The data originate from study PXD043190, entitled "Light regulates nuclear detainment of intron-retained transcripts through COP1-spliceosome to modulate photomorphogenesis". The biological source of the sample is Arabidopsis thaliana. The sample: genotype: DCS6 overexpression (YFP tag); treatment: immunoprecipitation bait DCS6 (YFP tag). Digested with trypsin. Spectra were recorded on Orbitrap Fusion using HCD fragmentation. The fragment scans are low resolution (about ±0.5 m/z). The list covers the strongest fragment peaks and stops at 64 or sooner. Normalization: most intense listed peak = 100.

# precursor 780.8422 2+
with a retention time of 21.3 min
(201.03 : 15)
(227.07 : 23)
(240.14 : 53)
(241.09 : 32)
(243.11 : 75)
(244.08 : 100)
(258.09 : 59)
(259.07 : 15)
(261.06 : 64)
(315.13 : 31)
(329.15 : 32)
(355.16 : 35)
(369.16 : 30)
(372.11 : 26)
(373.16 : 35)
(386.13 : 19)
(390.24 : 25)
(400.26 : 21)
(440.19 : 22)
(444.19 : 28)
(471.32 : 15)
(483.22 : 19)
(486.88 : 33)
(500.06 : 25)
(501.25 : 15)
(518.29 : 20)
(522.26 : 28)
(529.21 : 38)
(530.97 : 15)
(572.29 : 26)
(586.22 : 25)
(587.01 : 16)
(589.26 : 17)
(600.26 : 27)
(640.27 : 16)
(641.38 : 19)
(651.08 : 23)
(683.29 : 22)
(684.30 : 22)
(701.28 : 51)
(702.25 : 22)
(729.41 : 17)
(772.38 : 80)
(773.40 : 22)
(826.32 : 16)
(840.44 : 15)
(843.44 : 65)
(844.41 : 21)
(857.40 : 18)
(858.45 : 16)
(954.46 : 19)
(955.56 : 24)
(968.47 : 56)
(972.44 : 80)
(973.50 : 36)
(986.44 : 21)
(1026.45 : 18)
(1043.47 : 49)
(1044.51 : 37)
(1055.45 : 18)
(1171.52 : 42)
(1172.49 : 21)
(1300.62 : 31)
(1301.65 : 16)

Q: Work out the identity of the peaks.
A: y2-H2O (243.11); y2-NH3 (244.08); y2 (261.06); b3 (315.13); y3-H2O (372.11); y3-NH3 (373.16); y3 (390.24); b4 (444.19); b9²⁺ (486.88); y4 (518.29); b10²⁺ (522.26); b5 (572.29); y5 (589.26); b6-H2O (683.29); b6 (701.28); b6 M+1 (702.25); b8-NH3 (826.32); b8 (843.44); b8 M+1 (844.41); b9-H2O (954.46); b9 (972.44); b9 M+1 (973.50); b10-NH3 (1026.45); b10 (1043.47); b10 M+1 (1044.51); b11 (1171.52); b11 M+1 (1172.49); b12 (1300.62); b12 M+1 (1301.65)

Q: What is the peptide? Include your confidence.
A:
1) ANEEKEAAEAQEQN (confident, 98%)

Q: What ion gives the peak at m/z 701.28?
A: m/z 701.28 is b6: the first 6 residues (ANEEKE), charge 1+.

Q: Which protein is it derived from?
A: Alba DNA/RNA-binding protein (IRP5, Q9LP53), residues 117 to 130.